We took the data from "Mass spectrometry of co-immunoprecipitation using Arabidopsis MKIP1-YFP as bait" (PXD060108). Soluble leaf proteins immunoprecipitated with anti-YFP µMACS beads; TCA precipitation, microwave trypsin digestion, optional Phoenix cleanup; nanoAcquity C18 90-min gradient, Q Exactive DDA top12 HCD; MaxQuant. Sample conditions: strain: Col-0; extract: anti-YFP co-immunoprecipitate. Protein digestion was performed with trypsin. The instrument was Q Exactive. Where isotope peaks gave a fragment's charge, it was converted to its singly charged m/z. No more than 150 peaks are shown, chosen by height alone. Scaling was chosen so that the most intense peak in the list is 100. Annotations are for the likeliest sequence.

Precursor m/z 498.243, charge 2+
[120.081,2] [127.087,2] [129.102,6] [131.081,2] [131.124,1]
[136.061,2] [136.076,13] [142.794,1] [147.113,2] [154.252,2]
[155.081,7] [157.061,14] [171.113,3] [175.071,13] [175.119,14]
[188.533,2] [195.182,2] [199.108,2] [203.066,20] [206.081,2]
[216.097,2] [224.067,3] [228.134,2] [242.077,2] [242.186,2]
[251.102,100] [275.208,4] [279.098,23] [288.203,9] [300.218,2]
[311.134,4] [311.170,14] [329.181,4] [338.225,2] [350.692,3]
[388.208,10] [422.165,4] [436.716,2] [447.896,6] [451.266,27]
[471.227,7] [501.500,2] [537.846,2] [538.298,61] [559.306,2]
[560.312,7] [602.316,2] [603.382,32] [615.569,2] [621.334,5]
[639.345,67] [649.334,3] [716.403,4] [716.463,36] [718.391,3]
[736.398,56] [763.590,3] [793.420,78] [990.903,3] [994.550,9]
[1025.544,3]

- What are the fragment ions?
  175.119 y1 +R; 288.203 y2 +L; 451.266 y3 +Y; 538.298 y4 +S; 639.345 y5 +T; 736.398 y6 +P; 793.420 y7 +G; 203.066 b2 +SD; 621.334 y5-H2O; 311.170 y5-H2O 2+; 718.391 y6-H2O; 388.208 y7-H2O 2+; 242.077 b3-H2O; 175.071 a2; 127.087 internal GP-CO; 155.081 internal GP; 171.113 internal PT-CO; 199.108 internal PT; 251.102 internal SY; 136.076 immonium Y

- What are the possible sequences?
  SDGPTSYLR (99%)

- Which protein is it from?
  Small ribosomal subunit protein uS3m (RPS3, Q95749), residues 217 to 225.

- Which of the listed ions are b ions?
  b2.